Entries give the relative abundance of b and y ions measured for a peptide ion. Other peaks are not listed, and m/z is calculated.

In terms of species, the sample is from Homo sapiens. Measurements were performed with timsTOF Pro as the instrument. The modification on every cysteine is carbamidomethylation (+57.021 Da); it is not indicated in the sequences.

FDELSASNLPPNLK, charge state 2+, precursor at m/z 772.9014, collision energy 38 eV
1) 263.1026(80.3%) = b2
2) 374.2398(100.0%) = y3
3) 392.1452(20.4%) = b3
4) 568.3453(41.4%) = y5
5) 681.4294(58.0%) = y6
6) 795.4723(35.7%) = y7
7) 864.3734(22.9%) = b8
8) 882.5043(47.8%) = y8
9) 953.5414(41.4%) = y9
10) 977.4575(47.8%) = b9
11) 1040.5735(24.8%) = y10
12) 1153.6576(72.6%) = y11

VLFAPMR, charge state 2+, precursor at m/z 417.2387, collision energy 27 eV
1) 306.1594(14.2%) = y2
2) 403.2122(13.9%) = y3
3) 474.2493(41.6%) = y4
4) 621.3177(100.0%) = y5
5) 734.4018(7.0%) = y6

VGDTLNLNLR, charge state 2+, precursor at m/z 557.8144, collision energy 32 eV
1) 272.1241(18.0%) = b3
2) 288.2030(38.5%) = y2
3) 373.1718(16.3%) = b4
4) 402.2459(24.5%) = y3
5) 486.2558(11.9%) = b5
6) 515.3300(52.5%) = y4
7) 629.3729(87.1%) = y5
8) 713.3828(13.8%) = b7
9) 742.4570(100.0%) = y6
10) 843.5047(54.7%) = y7
11) 940.5098(8.5%) = b9
12) 958.5316(59.7%) = y8
13) 1015.5531(85.1%) = y9

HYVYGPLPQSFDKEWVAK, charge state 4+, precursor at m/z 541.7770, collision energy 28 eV
1) 301.1295(26.8%) = b2
2) 400.1979(48.1%) = b3
3) 563.2612(21.5%) = b4
4) 619.3142(30.9%) = y10++
5) 620.2827(100.0%) = b5
6) 632.3402(27.1%) = y5
7) 667.8406(30.9%) = y11++
8) 760.4352(16.8%) = y6
9) 830.4196(21.0%) = b7
10) 875.4622(6.4%) = y7
11) 1022.5306(26.5%) = y8
12) 1109.5626(17.4%) = y9
13) 1237.6212(11.6%) = y10
14) 1334.6740(7.2%) = y11